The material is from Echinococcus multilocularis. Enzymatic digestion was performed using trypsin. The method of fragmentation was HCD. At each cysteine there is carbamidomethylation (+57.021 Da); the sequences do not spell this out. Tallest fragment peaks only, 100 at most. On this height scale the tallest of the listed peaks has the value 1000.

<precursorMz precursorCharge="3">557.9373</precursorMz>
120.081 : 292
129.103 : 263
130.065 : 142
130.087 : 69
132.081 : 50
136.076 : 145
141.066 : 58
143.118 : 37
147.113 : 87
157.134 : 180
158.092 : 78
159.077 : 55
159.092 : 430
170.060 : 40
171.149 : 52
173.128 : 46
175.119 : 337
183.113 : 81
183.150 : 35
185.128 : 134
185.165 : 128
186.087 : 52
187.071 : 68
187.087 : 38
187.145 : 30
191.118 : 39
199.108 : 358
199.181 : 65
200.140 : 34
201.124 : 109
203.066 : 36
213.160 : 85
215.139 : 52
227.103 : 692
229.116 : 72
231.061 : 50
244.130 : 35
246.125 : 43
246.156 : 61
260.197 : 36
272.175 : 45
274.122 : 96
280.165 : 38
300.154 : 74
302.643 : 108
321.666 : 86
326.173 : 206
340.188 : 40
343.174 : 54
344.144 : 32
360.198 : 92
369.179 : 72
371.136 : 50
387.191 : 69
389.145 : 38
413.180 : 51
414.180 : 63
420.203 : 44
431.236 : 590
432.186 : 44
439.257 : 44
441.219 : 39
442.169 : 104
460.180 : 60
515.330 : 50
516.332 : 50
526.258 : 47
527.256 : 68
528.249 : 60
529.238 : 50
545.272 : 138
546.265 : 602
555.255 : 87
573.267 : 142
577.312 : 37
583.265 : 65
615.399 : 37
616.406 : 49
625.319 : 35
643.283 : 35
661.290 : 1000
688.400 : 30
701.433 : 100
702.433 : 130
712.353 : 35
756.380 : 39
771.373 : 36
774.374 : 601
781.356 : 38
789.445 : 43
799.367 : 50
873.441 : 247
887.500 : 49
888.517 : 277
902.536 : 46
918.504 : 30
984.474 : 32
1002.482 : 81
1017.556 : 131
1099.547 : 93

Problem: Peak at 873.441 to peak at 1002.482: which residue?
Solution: The residue mass of glutamate (E) is 129.043, which matches the gap of 129.041.

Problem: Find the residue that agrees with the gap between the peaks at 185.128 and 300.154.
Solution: The gap equals 115.026 and corresponds to aspartate (D), which has a residue mass of 115.027.

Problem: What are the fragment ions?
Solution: {"y(1) +R": 175.119, "y(2) +A": 246.156, "y(3) +N": 360.198, "y(4) +A": 431.236, "y(5) +D": 546.265, "y(6) +D": 661.290, "y(7) +L": 774.374, "y(8) +V": 873.441, "y(9) +E": 1002.482, "y(10) +P": 1099.547, "b(2) +IA": 185.128, "b(3) +D": 300.154, "b(4) +S": 387.191, "b(5) +W": 573.267, "b(7) +PE": 799.367, "y(1)-NH3": 158.092, "y(3)-NH3": 343.174, "y(5)-H2O": 528.249, "y(5)-NH3": 529.238, "y(6)-H2O": 643.283, "y(9)-H2O": 984.474, "b(4)-H2O": 369.179, "b(5)-H2O": 555.255, "b(7)-H2O": 781.356, "a(2)": 157.134, "a(5)": 545.272, "a(7)": 771.373, "internal AD-CO": 159.077, "internal VL-CO": 185.165, "internal AN": 186.087, "internal AD": 187.071, "internal PE-CO": 199.108, "internal DS": 203.066, "internal VL": 213.160, "internal PE": 227.103, "internal DD": 231.061, "internal PEV": 326.173, "internal LDD": 344.144, "internal DSW-H2O": 371.136, "internal DSW": 389.145, "internal WPE": 413.180, "internal PEVL": 439.257, "internal ADSW": 460.180, "immonium W": 159.092}

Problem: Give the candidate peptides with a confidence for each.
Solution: IADSWPEVLDDANAR
Chance of being right: 99%
Also possible: none found

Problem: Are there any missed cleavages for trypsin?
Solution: None.

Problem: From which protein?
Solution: L-threonine 3-dehydrogenase, mitochondrial (EmuJ_000511900, A0A068Y017), residues 321 to 335.